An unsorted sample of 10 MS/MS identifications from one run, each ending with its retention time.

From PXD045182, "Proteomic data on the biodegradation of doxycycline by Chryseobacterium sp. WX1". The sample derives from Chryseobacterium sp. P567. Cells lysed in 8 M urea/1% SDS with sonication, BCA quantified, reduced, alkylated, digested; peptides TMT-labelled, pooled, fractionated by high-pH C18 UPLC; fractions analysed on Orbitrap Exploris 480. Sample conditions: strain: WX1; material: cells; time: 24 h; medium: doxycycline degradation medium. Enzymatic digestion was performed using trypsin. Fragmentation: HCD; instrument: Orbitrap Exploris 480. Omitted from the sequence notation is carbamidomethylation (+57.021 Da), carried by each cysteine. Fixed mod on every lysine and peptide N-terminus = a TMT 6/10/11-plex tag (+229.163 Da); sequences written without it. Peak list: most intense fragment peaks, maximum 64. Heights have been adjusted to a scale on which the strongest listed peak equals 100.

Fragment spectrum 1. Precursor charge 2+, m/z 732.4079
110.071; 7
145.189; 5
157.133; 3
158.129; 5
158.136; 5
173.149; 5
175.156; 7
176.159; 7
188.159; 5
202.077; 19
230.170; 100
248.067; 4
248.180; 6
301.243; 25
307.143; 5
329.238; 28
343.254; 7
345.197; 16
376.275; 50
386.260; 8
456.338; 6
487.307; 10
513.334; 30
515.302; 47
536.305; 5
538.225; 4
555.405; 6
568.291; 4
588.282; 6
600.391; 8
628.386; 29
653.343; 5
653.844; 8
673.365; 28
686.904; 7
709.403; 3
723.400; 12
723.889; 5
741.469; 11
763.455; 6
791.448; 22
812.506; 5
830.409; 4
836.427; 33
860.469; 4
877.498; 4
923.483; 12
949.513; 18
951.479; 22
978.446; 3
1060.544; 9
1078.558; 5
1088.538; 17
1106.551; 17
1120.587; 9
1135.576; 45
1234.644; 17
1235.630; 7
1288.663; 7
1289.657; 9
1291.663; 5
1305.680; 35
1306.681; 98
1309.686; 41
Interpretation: VGEIYCHK (prob. 0.99)
Assignments:
110.07: immonium H
230.17: tag ion
301.24: a(1)
329.24: b(1)
376.28: y(1)
386.26: b(2)
487.31: a(3)
513.33: y(2)
515.30: b(3)
568.29: y(7)(2+)
600.39: a(4)
628.39: b(4)
673.37: y(3)
723.40: p-H2O(2+)
723.89: p-NH3(2+)
763.46: a(5)
791.45: b(5)
836.43: y(4)
923.48: a(6)
949.51: y(5)
951.48: b(6)
1060.54: y(6)-H2O
1078.56: y(6)
1088.54: b(7)
1135.58: y(7)
Retention time: 22.2 min

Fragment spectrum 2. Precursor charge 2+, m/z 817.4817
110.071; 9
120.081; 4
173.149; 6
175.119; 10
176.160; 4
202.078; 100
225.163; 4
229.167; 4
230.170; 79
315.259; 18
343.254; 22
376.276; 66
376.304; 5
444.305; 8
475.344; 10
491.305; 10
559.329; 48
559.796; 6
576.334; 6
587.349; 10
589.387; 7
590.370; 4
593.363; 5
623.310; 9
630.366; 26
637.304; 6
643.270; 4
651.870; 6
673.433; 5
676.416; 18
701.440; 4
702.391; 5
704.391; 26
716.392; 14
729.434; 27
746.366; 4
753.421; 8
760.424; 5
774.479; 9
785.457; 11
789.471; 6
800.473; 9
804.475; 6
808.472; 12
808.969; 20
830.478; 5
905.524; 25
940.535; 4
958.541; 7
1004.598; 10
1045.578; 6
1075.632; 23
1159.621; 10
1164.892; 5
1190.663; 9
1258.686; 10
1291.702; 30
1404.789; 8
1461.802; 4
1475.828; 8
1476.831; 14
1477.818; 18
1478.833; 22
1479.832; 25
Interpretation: ITDAVTQSNVK (prob. 0.99)
Assignments:
230.17: tag ion
315.26: a(1)
343.25: b(1)
376.28: y(1)
444.31: b(2)
475.34: y(2)
559.33: b(3)
589.39: y(3)
630.37: b(4)
676.42: y(4)
701.44: a(5)
729.43: b(5)
804.48: y(5)
808.47: p-H2O(2+)
808.97: p-NH3(2+)
830.48: b(6)
905.52: y(6)
940.54: b(7)-H2O
958.54: b(7)
1004.60: y(7)
1045.58: b(8)
1075.63: y(8)
1159.62: b(9)
1190.66: y(9)
1258.69: b(10)
1291.70: y(10)
Retention time: 26.0 min

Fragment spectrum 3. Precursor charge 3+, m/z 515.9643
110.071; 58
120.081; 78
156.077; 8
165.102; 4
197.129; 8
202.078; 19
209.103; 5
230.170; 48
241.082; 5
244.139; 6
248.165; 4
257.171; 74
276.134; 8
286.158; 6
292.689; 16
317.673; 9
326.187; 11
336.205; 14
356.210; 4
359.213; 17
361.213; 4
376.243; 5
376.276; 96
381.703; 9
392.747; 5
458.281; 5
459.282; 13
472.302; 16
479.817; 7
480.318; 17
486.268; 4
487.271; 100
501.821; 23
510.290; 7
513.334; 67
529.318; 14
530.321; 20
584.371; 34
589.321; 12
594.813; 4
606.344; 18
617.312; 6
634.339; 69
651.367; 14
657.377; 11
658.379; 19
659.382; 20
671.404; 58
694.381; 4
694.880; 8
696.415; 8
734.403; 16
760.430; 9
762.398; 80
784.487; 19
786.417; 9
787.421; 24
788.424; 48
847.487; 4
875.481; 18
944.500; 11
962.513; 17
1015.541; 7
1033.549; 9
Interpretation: EQFQLSAHK (prob. 0.99)
Assignments:
110.07: immonium H
120.08: immonium F
209.10: int AH
230.17: tag ion
257.17: y(2)(2+)
276.13: int QF
292.69: y(3)(2+)
336.21: y(4)(2+)
359.21: b(1)
376.28: y(1)
392.75: y(5)(2+)
487.27: b(2)
510.29: p-NH3(3+)
513.33: y(2)
584.37: y(3)
606.34: a(3)
617.31: b(3)-NH3
634.34: b(3)
671.40: y(4)
734.40: a(4)
762.40: b(4)
784.49: y(5)
847.49: a(5)
875.48: b(5)
944.50: b(6)-H2O
962.51: b(6)
1015.54: b(7)-H2O
1033.55: b(7)
Retention time: 24.8 min

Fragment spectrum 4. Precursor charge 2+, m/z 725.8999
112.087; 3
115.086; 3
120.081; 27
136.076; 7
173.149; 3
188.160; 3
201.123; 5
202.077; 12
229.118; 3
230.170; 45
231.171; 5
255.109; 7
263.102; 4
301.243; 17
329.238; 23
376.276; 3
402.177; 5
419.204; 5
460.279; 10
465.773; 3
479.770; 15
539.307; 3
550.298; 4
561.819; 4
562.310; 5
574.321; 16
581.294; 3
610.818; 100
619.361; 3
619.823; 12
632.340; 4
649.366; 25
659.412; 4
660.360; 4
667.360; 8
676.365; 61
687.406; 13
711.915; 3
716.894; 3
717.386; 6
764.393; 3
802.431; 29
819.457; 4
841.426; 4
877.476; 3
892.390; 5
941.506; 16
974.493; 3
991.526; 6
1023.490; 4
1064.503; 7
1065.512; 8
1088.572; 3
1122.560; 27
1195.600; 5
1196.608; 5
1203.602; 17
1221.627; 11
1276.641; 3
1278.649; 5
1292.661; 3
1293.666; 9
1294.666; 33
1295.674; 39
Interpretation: VMNLDRFDLV (prob. 0.99)
Assignments:
112.09: immonium R-NH3
120.08: immonium F
201.12: int LD-CO
229.12: int LD
230.17: tag ion
231.17: y(2)
263.10: int FD
301.24: a(1)
329.24: b(1)
419.20: int DRF
460.28: b(2)
479.77: b(6)(2+)
574.32: b(3)
610.82: b(8)(2+)
632.34: y(5)-NH3
649.37: y(5)
659.41: a(4)
667.36: b(9)(2+)
687.41: b(4)
716.89: p-H2O(2+)
717.39: p-NH3(2+)
764.39: y(6)
802.43: b(5)
877.48: y(7)
941.51: b(6)-NH3
974.49: y(8)-NH3
991.53: y(8)
1088.57: b(7)-NH3
1122.56: y(9)
1203.60: b(8)-NH3
Retention time: 40.6 min

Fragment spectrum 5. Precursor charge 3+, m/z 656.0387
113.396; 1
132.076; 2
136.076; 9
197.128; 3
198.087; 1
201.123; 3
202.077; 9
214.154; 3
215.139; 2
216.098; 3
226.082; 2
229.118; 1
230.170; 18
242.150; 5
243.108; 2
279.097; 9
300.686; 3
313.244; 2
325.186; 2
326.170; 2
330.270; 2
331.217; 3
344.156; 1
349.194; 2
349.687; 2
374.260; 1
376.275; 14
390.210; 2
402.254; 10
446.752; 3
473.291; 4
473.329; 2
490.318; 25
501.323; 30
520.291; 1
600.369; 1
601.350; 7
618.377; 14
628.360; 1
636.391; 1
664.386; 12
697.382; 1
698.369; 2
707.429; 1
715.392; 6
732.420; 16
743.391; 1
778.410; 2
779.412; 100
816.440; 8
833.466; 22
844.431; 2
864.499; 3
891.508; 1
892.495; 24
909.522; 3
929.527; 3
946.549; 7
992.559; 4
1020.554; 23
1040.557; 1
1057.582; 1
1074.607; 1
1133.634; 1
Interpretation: TAVYDIQITNQNK (prob. 0.99)
Assignments:
136.08: immonium Y
197.13: int IT-H2O
198.09: int TN-H2O
201.12: int DI-CO
214.15: int IQ-CO
215.14: int IT
216.10: int TN
229.12: int DI
230.17: tag ion
242.15: int IQ
243.11: int NQ
279.10: int YD
331.22: b(1)
344.16: int TNQ
374.26: a(2)
376.28: y(1)
402.25: b(2)
473.29: y(2)-NH3
473.33: a(3)
490.32: y(2)
501.32: b(3)
600.37: y(3)-H2O
601.35: y(3)-NH3
618.38: y(3)
636.39: a(4)
664.39: b(4)
715.39: y(4)-NH3
732.42: y(4)
779.41: b(5)
816.44: y(5)-NH3
833.47: y(5)
864.50: a(6)
892.50: b(6)
929.53: y(6)-NH3
946.55: y(6)
992.56: a(7)
1020.55: b(7)
1057.58: y(7)-NH3
1074.61: y(7)
1133.63: b(8)
Retention time: 31.4 min

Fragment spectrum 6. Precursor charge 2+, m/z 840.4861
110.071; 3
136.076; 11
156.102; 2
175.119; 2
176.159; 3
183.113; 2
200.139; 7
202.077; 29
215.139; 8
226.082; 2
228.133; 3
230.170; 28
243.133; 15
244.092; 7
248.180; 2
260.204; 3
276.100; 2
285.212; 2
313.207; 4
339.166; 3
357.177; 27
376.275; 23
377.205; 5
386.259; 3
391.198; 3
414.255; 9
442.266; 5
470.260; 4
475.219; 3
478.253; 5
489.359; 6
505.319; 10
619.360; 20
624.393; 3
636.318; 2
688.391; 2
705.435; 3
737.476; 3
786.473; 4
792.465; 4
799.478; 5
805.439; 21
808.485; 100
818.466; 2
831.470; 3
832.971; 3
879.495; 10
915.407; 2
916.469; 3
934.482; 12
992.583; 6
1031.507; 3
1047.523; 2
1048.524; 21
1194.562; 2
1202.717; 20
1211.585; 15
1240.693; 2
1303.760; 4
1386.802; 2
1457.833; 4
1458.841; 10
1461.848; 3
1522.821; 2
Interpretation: M[+15.9949]TPIISSSELK (prob. 0.99)
Assignments:
230.17: tag ion
376.28: y(1)
377.21: b(1)
414.26: b(2)-CH4SO
478.25: b(2)
489.36: y(2)
624.39: b(4)-CH4SO
688.39: b(4)
705.44: y(4)
737.48: b(5)-CH4SO
792.47: y(5)
808.49: p-CH4SO(2+)
879.50: y(6)
992.58: y(7)
1202.72: y(9)
1240.69: b(10)-CH4SO
1303.76: y(10)
Retention time: 31.2 min

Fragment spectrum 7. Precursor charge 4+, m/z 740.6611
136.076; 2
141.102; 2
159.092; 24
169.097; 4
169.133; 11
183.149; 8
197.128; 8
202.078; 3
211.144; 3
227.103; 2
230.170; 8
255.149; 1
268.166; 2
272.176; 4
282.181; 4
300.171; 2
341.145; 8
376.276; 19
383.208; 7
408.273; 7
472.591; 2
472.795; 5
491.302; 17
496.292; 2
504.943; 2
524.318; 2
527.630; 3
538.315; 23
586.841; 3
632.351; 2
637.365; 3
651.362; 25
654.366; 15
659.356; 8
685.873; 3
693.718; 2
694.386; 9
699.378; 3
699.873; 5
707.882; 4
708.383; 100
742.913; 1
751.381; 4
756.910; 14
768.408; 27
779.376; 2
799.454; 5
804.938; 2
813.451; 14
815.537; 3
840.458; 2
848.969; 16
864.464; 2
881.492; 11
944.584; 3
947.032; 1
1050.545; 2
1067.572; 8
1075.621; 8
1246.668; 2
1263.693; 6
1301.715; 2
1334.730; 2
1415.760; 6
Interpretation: KIDEMPENPIAPVWLNYDK (prob. 0.99)
Assignments:
136.08: immonium Y
141.10: int AP-CO
159.09: immonium W
169.10: int AP
169.13: int PV-CO
183.15: int PI-CO
197.13: int PV
211.14: int PI
227.10: int PE
230.17: tag ion
268.17: int APV
272.18: int WL-CO
282.18: int PIA
300.17: int WL
341.15: int PEN
376.28: y(1)
383.21: int PVW
408.27: b(3)(2+)
472.80: b(4)(2+)
491.30: y(2)
496.29: int PVWL
538.32: b(5)(2+)
586.84: b(6)(2+)
632.35: y(8)(2+)
651.36: b(7)(2+)
654.37: y(3)
659.36: y(9)-NH3(2+)
699.38: b(8)-H2O(2+)
699.87: b(8)-NH3(2+)
708.38: b(8)(2+)
751.38: y(4)-NH3
756.91: b(9)(2+)
768.41: y(4)
804.94: b(10)-NH3(2+)
813.45: b(10)(2+)
815.54: b(3)
840.46: b(11)-NH3(2+)
848.97: b(11)(2+)
864.46: y(5)-NH3
881.49: y(5)
944.58: b(4)
947.03: b(13)(2+)
1050.55: y(6)-NH3
1067.57: y(6)
1075.62: b(5)
1246.67: y(8)-NH3
1263.69: y(8)
1301.72: b(7)
1334.73: y(9)
1415.76: b(8)
Retention time: 41.4 min

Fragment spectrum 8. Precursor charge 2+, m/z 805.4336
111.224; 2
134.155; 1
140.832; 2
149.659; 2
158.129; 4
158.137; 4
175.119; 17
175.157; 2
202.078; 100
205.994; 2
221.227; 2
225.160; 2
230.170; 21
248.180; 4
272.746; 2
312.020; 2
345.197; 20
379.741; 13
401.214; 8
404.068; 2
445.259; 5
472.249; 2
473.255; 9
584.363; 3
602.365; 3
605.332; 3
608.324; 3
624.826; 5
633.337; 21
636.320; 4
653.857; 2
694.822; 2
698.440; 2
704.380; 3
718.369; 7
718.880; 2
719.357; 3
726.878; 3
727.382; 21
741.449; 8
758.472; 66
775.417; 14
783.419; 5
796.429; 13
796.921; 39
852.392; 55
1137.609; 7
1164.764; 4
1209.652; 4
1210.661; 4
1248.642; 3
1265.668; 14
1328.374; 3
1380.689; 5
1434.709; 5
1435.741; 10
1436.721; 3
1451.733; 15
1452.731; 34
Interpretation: DQYTDKPER (prob. 0.99)
Assignments:
175.12: y(1)
230.17: tag ion
345.20: b(1)
379.74: y(4)(2+)
401.21: y(3)
445.26: a(2)
473.26: b(2)
584.36: int KPE
605.33: b(6)(2+)
608.32: a(3)
624.83: y(8)-NH3(2+)
633.34: y(8)(2+)
636.32: b(3)
653.86: b(7)(2+)
719.36: b(4)-H2O
741.45: y(4)-NH3
758.47: y(4)
796.43: p-H2O(2+)
796.92: p-NH3(2+)
852.39: b(5)
1137.61: y(7)
1209.65: b(6)
1210.66: b(6) iso1
1248.64: y(8)-NH3
1265.67: y(8)
1435.74: b(8)
Retention time: 14.5 min

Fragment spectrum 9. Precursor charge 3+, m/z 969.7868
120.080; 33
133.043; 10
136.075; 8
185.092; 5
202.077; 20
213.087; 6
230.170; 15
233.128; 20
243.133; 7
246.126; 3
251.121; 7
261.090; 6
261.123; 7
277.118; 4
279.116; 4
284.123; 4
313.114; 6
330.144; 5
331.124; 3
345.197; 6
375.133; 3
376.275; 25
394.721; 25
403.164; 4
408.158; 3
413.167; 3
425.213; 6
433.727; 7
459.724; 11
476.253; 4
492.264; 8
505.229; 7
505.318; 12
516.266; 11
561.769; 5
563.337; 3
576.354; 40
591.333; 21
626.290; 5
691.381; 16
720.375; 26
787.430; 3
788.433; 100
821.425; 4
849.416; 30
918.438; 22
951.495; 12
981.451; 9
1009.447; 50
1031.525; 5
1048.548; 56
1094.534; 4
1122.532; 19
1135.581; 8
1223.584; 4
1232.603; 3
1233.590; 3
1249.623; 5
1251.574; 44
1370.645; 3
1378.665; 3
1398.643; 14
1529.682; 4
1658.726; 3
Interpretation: DFVEECIEFMENSPYPDAEK (prob. 0.99)
Assignments:
120.08: immonium F
133.04: immonium C(cam)
136.08: immonium Y
185.09: int SP
213.09: int PD
230.17: tag ion
233.13: int PY-CO
243.13: int IE
251.12: int FM-CO
261.09: int ME
261.12: int PY
277.12: int EF
279.12: int FM
284.12: int PDA
313.11: int ENS-H2O
331.12: int ENS
345.20: b(1)
375.13: int MEN
376.28: y(1)
394.72: y(5)(2+)
403.16: int ECI
408.16: int EFM
413.17: int PDAE
476.25: y(6)(2+)
492.26: b(2)
505.23: int FVEE
505.32: y(2)
516.27: y(7)-NH3(2+)
563.34: a(3)
576.35: y(3)
591.33: b(3)
691.38: y(4)
720.38: b(4)
788.43: y(5)
821.43: a(5)
849.42: b(5)
951.50: y(6)
981.45: a(6)
1009.45: b(6)
1031.53: y(7)-NH3
1048.55: y(7)
1094.53: a(7)
1122.53: b(7)
1135.58: y(8)
1223.58: a(8)
1232.60: y(9)-NH3
1249.62: y(9)
1251.57: b(8)
1370.65: a(9)
1378.67: y(10)
1398.64: b(9)
1529.68: b(10)
1658.73: b(11)
Retention time: 42.0 min

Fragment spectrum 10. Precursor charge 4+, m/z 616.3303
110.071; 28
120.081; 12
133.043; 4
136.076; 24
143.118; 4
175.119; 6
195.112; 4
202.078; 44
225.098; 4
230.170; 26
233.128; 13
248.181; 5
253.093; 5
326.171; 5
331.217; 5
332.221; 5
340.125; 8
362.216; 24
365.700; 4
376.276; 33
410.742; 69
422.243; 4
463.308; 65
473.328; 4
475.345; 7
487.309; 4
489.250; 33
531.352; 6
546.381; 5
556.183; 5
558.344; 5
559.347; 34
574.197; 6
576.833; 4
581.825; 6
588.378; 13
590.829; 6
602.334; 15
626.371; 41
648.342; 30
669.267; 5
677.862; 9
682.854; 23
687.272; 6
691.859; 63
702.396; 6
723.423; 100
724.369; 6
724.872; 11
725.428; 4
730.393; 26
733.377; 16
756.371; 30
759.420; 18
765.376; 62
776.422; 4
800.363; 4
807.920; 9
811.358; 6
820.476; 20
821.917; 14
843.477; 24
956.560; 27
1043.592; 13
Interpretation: SGDIQLISHDSM[+15.9949]LPPYSK (prob. 0.99)
Assignments:
110.07: immonium H
136.08: immonium Y
195.11: int PP
225.10: int SH
230.17: tag ion
253.09: int HD
340.13: int SHD
362.22: y(4)(2+)
376.28: y(1)
410.74: y(5)(2+)
463.31: y(2)
489.25: b(3)
581.83: b(9)-H2O(2+)
590.83: b(9)(2+)
602.33: b(4)
626.37: y(3)
648.34: b(10)(2+)
682.85: b(11)-H2O(2+)
691.86: b(11)(2+)
702.40: a(5)
723.42: y(4)
730.39: b(5)
756.37: b(12)-H2O(2+)
765.38: b(12)(2+)
820.48: y(5)
821.92: b(13)(2+)
843.48: b(6)
956.56: b(7)
1043.59: b(8)
Retention time: 32.7 min